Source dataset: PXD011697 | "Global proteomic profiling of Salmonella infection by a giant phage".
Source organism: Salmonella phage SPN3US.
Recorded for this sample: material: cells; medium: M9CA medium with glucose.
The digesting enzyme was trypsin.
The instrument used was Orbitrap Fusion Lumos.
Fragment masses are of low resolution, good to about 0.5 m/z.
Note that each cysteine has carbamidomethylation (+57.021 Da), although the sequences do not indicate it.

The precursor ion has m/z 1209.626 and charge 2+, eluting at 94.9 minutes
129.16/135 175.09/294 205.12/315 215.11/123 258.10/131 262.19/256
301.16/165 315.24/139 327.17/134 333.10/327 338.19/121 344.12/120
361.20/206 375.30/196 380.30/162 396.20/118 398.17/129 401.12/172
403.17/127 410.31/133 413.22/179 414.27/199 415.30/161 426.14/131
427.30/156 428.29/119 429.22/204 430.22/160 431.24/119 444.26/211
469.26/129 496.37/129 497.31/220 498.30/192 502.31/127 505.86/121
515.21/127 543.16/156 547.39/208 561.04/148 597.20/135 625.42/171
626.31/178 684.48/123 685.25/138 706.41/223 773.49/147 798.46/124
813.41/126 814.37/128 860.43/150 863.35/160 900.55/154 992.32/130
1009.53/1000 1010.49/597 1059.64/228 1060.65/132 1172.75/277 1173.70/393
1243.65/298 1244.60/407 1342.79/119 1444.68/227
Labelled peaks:
175.09	y(1)
205.12	b(2)
262.19	b(3)
333.10	a(4)
361.20	b(4)
375.30	y(3)
543.16	b(6)-H2O
625.42	y(5)
813.41	y(7)
1009.53	y(9)
1010.49	y(9) isotope
1172.75	y(10)
1243.65	y(11)
1342.79	y(12)
Best candidate: M(ox)GGVSLWDLTVAYPVTSHLTVR
Assignment confidence: 0.99
Theoretical neutral mass: 2417.2413 Da
Intensity explained: 35%
Bond coverage: 11 of 21
Measured neutral mass: 2417.237 Da